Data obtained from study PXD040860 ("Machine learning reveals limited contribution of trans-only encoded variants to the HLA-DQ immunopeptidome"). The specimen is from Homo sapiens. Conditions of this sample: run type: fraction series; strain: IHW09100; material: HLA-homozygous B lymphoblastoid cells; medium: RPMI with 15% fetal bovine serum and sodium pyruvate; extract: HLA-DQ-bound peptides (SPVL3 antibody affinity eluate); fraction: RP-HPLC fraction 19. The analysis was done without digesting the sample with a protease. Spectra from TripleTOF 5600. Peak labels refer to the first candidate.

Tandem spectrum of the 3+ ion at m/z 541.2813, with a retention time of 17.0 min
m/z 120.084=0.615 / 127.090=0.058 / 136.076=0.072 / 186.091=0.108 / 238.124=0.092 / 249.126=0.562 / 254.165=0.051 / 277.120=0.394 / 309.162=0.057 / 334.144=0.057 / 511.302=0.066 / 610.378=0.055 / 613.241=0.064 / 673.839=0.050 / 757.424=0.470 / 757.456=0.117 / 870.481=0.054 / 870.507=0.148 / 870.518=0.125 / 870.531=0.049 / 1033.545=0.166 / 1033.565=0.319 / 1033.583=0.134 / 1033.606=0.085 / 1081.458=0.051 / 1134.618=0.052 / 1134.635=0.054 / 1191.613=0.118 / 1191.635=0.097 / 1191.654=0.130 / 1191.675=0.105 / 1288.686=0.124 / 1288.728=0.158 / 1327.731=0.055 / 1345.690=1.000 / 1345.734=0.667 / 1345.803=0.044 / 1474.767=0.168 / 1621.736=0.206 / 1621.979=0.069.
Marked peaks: a1 (120.084), imm(Y) (136.076), a2 (249.126), internal PR (254.165), b2 (277.120), b3 (334.144), internal PRKE (511.302), y6 (757.424), y7 (870.507), y8 (1033.565), y9 (1134.618), y10 (1191.635), y11 (1288.686), y12 (1345.690), b13 (1474.767)
Top candidate: FEGPGTYIPRKEVE, probability 0.99
Modified residues: none | Formula: C74H112N18O23 | Calculated monoisotopic mass: 1620.8148 Da | Matched intensity: 59% | Cleavages seen: 8 of 13 | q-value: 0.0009 | Protein: Major vault protein (MVP, Q14764) | Residues: 145-158 | Protein's organism: Homo sapiens | Observed mass: 1620.822 Da | Order not fixed by the main ion series: F1-E2, P9-V13